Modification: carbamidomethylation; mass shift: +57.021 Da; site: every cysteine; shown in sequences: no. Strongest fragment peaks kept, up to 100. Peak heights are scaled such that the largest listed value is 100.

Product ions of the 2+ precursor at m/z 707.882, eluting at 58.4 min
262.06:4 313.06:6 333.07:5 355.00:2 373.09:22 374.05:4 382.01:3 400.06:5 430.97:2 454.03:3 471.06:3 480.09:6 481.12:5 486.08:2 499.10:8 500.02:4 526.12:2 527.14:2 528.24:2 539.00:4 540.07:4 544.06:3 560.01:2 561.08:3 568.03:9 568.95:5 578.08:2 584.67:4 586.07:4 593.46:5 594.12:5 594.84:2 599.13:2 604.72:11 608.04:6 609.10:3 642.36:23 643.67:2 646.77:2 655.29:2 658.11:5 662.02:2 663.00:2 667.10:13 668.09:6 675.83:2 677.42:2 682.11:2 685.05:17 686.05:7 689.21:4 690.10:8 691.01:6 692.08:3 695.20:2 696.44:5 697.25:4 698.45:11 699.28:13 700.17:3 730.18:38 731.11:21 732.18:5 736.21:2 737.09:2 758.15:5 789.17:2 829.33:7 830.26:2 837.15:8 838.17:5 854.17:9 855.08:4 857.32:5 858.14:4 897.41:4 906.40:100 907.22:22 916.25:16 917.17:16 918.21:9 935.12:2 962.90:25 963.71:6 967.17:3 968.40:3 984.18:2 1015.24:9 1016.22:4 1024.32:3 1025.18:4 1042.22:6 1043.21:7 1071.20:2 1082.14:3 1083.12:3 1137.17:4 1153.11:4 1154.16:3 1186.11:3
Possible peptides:
  VGGGEVSVPFLPEK [99%]
Modifications: none; Elemental formula: C65H103N15O20; Intensity explained: 33%; Backbone bonds with an ion: 6 of 13; Measured neutral mass: 1413.749 Da
Peaks accounted for: 355.00 [y3-H2O], 373.09 [y3], 374.05 [y3 isotope], 382.01 [b5-H2O], 400.06 [b5], 471.06 [a6], 486.08 [y4], 499.10 [b6], 568.03 [b7-H2O], 568.95 [b7-H2O isotope], 586.07 [b7], 667.10 [b8-H2O], 668.09 [b8-H2O isotope], 685.05 [b8], 686.05 [b8 isotope], 698.45 [prec-H2O++], 730.18 [y6], 731.11 [y6 isotope], 829.33 [y7], 830.26 [y7 isotope], 916.25 [y8], 1015.24 [y9], 1016.22 [y9 isotope], 1024.32 [b11-H2O], 1042.22 [b11]

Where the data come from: Protein cleavage by trypsin. Fragmentation: CID. MS2 resolution: low (0.5 m/z tolerance).